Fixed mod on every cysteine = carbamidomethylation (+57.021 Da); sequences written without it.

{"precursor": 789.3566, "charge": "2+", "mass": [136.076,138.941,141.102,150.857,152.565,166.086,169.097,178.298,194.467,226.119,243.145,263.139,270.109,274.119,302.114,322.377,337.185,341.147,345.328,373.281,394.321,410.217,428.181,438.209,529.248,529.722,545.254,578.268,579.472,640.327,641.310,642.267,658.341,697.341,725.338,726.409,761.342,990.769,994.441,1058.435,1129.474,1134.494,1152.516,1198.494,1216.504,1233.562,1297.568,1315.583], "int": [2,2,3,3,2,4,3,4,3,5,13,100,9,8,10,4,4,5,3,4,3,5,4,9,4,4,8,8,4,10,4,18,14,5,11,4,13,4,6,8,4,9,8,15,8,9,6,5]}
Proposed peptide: SNVHGM[+15.9949]FPGDASVPF, probability 99%
Error: +0.4 ppm
Intensity explained: 57%
Cleavages seen: 7 of 14
Protein match: RRM domain-containing protein (sup-46, Q9XVS2)
Protein's organism: Caenorhabditis elegans
Labelled peaks:
y1 166.086
y2 263.139
int(PGD) 270.109
int(PGDA) 341.147
a4 410.217
int(PGDAS) 428.181
b4 438.209
b10 2+ 529.722
b6-CH4SO 578.268
b6 642.267
b7-CH4SO 725.338
b10-CH4SO 994.441
b10 1058.435
b11 1129.474
b12-H2O 1198.494
b12 1216.504
b13-H2O 1297.568
b13 1315.583

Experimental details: organism=Caenorhabditis elegans. Experimental condition: strain: syp-4::ha(ie29); gfp::cosa-1(meIs8); genotype: HA-tagged SYP-4, GFP-tagged COSA-1; material: meiotic nuclei from germline; time: young adult (48 hours after L1); medium: peptone-enriched nematode growth medium with E. coli OP50; treatment: bait: anti-HA antibody (SYP-4::HA); extract: anti-HA immunoprecipitation, in-gel digestion. Protease used: chymotrypsin.